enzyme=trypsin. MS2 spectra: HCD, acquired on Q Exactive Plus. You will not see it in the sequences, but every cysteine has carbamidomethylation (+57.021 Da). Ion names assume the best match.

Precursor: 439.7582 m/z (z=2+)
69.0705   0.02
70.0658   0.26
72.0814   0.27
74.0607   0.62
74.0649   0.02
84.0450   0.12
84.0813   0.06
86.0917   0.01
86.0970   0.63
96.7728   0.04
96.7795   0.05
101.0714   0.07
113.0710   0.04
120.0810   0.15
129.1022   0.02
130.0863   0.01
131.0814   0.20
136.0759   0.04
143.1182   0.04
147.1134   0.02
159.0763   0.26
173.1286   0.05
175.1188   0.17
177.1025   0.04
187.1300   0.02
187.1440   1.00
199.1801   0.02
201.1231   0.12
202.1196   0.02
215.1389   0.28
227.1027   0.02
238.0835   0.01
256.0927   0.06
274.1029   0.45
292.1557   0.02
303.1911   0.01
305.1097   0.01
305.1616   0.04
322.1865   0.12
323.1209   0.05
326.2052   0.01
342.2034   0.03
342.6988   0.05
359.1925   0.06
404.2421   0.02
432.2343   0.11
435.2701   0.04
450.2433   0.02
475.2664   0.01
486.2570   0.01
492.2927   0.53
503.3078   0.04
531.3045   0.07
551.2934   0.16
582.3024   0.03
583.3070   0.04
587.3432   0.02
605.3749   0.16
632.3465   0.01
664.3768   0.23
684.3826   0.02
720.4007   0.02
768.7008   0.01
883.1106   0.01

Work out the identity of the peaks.
* 175.1188 = y1
* 322.1865 = y2
* 450.2433 = y3
* 551.2934 = y4
* 664.3768 = y5
* 215.1389 = b2
* 305.1616 = y2-NH3
* 432.2343 = y3-H2O
* 74.0607 = a1
* 187.1440 = a2
* 84.0450 = imm Q-NH3
* 86.0970 = imm L/I
* 101.0714 = imm Q
* 120.0810 = imm F

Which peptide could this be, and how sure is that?
TLLTQFR (prob. 99%)
Probably co-isolated: TGDIGLFR, 2+, precursor 439.74. Ions: b2 159.0763, b3 274.1029, y3 435.2701, y4 492.2927, y5 605.3749, y6 720.4007